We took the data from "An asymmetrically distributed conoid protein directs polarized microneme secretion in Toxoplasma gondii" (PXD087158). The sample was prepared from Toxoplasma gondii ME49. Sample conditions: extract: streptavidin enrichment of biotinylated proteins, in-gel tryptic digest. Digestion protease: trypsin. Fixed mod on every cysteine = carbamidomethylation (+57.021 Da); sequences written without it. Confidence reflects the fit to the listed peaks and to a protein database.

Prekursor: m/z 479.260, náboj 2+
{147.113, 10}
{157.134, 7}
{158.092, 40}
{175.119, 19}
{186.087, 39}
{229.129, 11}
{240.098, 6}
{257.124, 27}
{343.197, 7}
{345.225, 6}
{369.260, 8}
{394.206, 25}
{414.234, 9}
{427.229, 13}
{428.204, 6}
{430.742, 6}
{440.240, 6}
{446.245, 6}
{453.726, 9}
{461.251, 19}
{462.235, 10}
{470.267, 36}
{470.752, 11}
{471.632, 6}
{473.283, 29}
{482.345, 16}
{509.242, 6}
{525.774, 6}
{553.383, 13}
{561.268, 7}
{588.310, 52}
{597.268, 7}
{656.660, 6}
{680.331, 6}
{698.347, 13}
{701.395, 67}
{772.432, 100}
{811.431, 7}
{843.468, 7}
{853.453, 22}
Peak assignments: y7 = 772.432; y6 = 701.395; y5 = 588.310; a2 = 158.092; b2 = 186.087; y4 = 473.283; b3 = 257.124; y1 = 175.119; a3 = 229.129; y8 = 843.468; b3-NH3 = 240.098; y3 = 345.225
Interpretation: NAAIDQAVR (prob. 0.99)
Backbone bonds with an ion: 7 of 8 | Species: Toxoplasma gondii | Observed mass: 956.505 Da | Stretches of unproven order: A7-V8